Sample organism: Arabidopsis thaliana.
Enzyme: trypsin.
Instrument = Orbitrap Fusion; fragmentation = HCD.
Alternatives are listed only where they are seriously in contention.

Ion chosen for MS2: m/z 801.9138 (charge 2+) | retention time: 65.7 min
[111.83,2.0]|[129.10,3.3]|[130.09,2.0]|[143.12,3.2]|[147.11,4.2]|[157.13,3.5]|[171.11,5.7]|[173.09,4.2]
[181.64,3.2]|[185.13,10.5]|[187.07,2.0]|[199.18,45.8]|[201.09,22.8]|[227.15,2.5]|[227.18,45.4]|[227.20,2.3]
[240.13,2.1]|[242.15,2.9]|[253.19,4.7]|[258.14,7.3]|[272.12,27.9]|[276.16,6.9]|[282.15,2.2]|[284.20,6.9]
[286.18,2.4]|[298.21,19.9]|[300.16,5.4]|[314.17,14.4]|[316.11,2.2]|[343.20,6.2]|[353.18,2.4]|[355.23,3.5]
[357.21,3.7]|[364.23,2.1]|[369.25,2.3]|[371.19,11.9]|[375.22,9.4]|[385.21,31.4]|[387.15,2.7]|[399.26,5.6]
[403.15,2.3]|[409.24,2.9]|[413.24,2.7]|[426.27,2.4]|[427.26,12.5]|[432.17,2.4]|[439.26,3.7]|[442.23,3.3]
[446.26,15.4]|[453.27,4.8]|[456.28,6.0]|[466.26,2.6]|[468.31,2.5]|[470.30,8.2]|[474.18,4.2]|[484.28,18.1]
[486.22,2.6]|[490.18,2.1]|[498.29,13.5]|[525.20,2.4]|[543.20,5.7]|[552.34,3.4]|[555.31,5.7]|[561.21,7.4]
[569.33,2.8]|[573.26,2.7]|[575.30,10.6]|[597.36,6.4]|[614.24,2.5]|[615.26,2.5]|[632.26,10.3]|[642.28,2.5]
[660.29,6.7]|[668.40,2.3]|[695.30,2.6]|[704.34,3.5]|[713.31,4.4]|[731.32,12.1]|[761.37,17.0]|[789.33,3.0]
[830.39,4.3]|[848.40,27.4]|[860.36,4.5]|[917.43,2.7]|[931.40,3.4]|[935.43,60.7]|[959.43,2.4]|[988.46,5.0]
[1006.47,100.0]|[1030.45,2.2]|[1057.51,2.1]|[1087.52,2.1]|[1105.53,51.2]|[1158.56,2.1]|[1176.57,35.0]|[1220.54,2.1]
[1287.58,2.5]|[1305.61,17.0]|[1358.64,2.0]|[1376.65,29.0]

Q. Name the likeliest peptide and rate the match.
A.
1) ILAEAVASSGEEAVEK: very high, 99%

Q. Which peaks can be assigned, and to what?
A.
| m/z | ion |
|---|---|
| 129.10 | y1-H2O |
| 130.09 | y1-NH3 |
| 143.12 | int. AV-CO |
| 147.11 | y1 |
| 157.13 | int. LA-CO |
| 171.11 | int. AV |
| 173.09 | int. AE-CO |
| 185.13 | int. LA |
| 187.07 | int. GE |
| 199.18 | a2 |
| 201.09 | int. AE |
| 227.18 | b2 |
| 242.15 | int. AVA |
| 258.14 | y2-H2O |
| 272.12 | int. AEA |
| 276.16 | y2 |
| 282.15 | int. EAV-H2O |
| 298.21 | b3 |
| 300.16 | int. EAV |
| 314.17 | int. LAE |
| 316.11 | int. GEE |
| 357.21 | y3-H2O |
| 371.19 | int. AEAV |
| 375.22 | y3 |
| 385.21 | int. LAEA |
| 387.15 | int. GEEA |
| 399.26 | a4 |
| 403.15 | int. SGEE |
| 409.24 | b4-H2O |
| 427.26 | b4 |
| 446.26 | y4 |
| 470.30 | a5 |
| 498.29 | b5 |
| 575.30 | y5 |
| 597.36 | b6 |
| 668.40 | b7 |
| 704.34 | y6 |
| 761.37 | y7 |
| 830.39 | y8-H2O |
| 848.40 | y8 |
| 917.43 | y9-H2O |
| 935.43 | y9 |
| 988.46 | y10-H2O |
| 1006.47 | y10 |
| 1087.52 | y11-H2O |
| 1105.53 | y11 |
| 1158.56 | y12-H2O |
| 1176.57 | y12 |
| 1305.61 | y13 |
| 1358.64 | y14-H2O |
| 1376.65 | y14 |